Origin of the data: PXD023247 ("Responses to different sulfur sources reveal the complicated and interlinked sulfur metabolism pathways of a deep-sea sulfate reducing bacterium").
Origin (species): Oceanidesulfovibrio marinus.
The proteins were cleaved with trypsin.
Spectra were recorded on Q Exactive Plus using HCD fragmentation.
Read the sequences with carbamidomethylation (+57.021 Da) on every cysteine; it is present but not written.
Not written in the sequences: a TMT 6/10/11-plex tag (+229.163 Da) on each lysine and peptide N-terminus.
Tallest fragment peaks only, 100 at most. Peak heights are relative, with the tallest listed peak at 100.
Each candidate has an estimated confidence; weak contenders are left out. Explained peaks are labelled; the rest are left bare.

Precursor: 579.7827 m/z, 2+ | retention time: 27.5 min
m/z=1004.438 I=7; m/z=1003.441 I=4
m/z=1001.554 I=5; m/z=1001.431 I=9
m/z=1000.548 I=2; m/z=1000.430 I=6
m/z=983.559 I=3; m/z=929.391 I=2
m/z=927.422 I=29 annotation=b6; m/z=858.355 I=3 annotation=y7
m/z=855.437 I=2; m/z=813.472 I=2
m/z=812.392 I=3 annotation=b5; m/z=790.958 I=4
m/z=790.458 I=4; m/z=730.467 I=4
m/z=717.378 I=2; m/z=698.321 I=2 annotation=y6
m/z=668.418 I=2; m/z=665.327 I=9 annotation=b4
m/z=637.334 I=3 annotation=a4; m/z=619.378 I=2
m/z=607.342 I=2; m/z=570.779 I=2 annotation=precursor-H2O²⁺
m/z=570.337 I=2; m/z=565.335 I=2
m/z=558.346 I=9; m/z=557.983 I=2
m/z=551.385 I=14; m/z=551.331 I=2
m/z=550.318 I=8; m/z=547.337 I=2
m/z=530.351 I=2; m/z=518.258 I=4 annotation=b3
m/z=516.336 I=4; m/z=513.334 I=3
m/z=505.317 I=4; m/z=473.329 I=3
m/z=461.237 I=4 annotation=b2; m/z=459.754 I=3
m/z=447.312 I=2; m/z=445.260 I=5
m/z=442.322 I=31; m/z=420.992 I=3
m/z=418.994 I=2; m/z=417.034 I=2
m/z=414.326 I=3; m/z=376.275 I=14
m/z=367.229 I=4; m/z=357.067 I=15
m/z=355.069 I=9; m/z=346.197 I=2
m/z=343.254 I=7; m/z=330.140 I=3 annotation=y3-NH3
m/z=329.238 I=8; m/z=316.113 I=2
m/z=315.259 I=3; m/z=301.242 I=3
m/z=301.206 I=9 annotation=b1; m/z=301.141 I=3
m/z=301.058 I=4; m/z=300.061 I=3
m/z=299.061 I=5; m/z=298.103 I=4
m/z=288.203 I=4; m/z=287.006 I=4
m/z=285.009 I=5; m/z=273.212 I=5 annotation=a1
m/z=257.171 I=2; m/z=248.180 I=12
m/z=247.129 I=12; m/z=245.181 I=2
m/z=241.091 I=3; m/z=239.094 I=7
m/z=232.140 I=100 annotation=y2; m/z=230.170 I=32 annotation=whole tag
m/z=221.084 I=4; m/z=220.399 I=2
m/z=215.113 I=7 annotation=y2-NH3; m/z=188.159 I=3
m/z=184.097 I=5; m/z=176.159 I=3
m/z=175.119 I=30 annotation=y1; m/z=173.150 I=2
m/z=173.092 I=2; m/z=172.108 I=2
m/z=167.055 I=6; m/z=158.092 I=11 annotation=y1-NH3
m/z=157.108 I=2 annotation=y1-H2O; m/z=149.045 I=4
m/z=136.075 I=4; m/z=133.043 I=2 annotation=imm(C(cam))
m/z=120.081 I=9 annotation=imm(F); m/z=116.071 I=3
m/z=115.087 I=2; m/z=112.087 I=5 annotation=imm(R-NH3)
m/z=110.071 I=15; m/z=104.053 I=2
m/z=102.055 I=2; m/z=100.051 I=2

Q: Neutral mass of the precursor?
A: 1157.551 Da, the result of (m/z minus 1.00728) times 2.

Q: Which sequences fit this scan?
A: ACGFFDGR (99%)

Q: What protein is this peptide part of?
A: Radical SAM protein (DQK91_21060, A0A6P1ZAW1), residues 408 to 415 (not unique: other genes encoding it, 1).